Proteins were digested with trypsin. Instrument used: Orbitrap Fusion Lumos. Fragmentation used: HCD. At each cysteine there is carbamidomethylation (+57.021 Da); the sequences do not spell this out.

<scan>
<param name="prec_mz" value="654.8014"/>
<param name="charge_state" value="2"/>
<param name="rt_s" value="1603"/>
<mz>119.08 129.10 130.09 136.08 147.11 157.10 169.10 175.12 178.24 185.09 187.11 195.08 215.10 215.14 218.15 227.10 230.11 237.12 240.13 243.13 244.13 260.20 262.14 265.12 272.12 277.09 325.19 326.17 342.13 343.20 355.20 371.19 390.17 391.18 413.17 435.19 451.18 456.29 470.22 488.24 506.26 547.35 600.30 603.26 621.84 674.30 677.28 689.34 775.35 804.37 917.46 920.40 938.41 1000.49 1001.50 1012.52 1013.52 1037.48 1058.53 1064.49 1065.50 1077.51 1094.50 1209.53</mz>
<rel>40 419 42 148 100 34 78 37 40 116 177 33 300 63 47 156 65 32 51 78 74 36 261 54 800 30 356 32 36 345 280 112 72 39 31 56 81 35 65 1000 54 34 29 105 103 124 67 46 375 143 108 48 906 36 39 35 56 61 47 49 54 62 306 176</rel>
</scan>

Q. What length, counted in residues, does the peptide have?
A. Its length is 12 residues.

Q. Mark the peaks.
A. {"y2+": 262.14, "y3+": 391.18, "y4+": 488.24, "y5+": 603.26, "y6+": 674.30, "y7+": 775.35, "y8+": 938.41, "y9+": 1037.48, "y10+": 1094.50, "y11+": 1209.53, "b2+": 215.10, "b3+": 272.12, "b4+": 371.19, "y4-H2O+": 470.22, "y8-H2O+": 920.40, "a2+": 187.11, "a3+": 244.13, "a4+": 343.20, "internal-GV-CO": 129.10, "internal-GV": 157.10, "internal-PE": 227.10, "internal-YT-CO": 237.12, "internal-YT": 265.12, "internal-DPE": 342.13, "internal-PEK": 355.20, "internal-ADPE": 413.17, "internal-DGVY": 435.19, "internal-YTAD": 451.18, "imm. Y": 136.08}

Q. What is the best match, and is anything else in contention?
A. VDGVYTADPEKD, 0.99